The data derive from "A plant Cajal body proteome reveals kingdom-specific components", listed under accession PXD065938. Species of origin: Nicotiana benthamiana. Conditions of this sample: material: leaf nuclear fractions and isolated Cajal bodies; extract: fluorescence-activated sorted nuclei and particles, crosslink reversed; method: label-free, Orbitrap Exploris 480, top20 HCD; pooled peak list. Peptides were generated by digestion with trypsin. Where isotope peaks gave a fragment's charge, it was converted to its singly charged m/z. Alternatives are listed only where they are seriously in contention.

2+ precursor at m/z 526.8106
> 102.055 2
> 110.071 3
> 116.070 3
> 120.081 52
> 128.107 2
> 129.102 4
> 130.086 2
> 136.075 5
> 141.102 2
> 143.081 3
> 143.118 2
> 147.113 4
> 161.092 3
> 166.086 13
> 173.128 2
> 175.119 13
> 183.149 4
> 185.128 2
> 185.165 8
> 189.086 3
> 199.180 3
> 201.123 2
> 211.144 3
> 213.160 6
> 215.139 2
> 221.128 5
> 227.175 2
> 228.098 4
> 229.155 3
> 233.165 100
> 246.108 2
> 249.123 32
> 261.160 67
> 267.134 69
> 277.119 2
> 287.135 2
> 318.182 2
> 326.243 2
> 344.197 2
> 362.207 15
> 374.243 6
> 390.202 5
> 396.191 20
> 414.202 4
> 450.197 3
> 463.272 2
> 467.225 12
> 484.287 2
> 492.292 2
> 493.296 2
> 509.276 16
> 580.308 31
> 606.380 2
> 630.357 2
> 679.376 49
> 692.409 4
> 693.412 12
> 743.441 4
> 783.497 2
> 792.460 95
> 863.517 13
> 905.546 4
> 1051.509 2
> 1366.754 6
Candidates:
  FIIVLYER | 99%
Calculated monoisotopic mass: 1051.6066 Da | Precursor error: +0.0 ppm | Explained intensity: 61% | Bonds covered: 6 of 7 | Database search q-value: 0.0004 | Residues whose order the peaks leave open: Y6-E7
Fragment annotation:
immonium E 102.055
immonium F 120.081
immonium Y 136.075
y1 175.119
IV-CO internal 185.165
II-CO internal 199.180
IV internal 213.160
II internal 227.175
a2 233.165
b2 261.160
y2-NH3 287.135
IIV internal 326.243
b3 374.243
y3-NH3 450.197
y3 467.225
y4 580.308
y5 679.376
y6 792.460
y7 905.546